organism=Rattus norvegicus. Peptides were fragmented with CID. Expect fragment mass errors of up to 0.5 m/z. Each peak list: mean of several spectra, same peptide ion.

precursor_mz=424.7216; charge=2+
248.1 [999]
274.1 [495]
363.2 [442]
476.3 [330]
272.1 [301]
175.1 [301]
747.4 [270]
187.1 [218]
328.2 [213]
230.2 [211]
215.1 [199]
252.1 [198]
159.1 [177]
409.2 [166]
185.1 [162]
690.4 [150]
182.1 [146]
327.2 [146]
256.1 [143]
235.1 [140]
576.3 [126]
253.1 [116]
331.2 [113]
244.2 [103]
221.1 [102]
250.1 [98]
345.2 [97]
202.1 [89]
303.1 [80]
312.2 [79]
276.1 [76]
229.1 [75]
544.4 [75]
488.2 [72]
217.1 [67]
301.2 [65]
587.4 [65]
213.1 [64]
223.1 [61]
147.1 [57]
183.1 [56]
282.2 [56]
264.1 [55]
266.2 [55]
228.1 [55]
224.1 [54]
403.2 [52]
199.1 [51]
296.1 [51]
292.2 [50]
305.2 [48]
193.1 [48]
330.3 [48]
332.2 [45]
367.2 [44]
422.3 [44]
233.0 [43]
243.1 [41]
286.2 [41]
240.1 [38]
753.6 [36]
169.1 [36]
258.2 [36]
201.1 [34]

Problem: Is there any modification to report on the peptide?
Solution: None.

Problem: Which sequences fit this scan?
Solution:
#1 TGDVIDTK: almost certain, 99%

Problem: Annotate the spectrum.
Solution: 248.1 y2 | 274.1 b3 | 363.2 y3 | 476.3 y4 | 747.4 y7 | 230.2 y2-H2O | 159.1 b2 | 690.4 y6 | 256.1 b3-H2O | 345.2 y3-H2O or a4 | 147.1 y1

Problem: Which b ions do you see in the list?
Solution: b2 and b3.

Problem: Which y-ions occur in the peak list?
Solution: y1, y2, y3, y4, y6 and y7.

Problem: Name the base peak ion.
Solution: Assignment for m/z 248.1: y2, i.e. the last 2 residues (TK), charge 1+.